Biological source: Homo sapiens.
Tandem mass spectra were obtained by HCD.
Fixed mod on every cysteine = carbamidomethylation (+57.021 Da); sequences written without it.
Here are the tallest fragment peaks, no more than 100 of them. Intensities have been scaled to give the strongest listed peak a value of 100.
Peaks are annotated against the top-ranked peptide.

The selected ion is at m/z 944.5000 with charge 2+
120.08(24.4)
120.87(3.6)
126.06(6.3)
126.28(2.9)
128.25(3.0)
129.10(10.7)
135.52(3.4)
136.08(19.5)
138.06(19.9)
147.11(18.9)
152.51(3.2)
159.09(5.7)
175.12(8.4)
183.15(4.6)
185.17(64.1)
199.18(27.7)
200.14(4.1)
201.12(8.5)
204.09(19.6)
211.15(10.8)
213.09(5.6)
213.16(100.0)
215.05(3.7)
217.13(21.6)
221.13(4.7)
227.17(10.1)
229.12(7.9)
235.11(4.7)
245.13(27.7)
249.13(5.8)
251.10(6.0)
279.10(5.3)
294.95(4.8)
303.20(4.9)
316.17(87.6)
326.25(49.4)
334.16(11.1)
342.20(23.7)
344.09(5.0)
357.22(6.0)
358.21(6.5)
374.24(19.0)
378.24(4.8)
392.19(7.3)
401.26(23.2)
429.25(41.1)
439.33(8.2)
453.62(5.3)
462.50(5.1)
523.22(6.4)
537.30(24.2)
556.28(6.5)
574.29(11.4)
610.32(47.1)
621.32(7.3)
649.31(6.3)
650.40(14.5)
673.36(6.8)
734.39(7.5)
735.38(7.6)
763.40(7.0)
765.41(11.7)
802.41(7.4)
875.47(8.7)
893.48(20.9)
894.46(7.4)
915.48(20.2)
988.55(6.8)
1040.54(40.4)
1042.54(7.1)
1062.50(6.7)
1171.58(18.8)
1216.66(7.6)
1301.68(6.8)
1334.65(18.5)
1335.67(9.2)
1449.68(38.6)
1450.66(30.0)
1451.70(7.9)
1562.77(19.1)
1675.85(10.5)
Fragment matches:
| m/z | ion |
|---|---|
| 120.08 | imm. F |
| 129.10 | y1-H2O |
| 136.08 | imm. Y |
| 147.11 | y1 |
| 185.17 | a2 |
| 199.18 | internal IL-CO |
| 201.12 | internal LD-CO |
| 213.16 | b2 |
| 227.17 | internal IL |
| 229.12 | internal LD |
| 251.10 | internal DY-CO |
| 279.10 | internal DY |
| 326.25 | b3 |
| 342.20 | internal LLD |
| 357.22 | y3-NH3 |
| 374.24 | y3 |
| 392.19 | internal LDY |
| 439.33 | b4 |
| 537.30 | y4 |
| 765.41 | y6 |
| 875.47 | y7-H2O |
| 893.48 | y7 |
| 1040.54 | y8 |
| 1171.58 | y9 |
| 1334.65 | y10 |
| 1449.68 | y11 |
| 1562.77 | y12 |
| 1675.85 | y13 |
Match: VILLDYMFQDLYNLK
Certainty: near certain
Molecular formula: C90H138N18O24S
Error: +0.1 ppm
Explained intensity: 51%
Measured neutral mass: 1886.985 Da
Residues the ladder does not order: V1-I2, D10-L11, N13-L14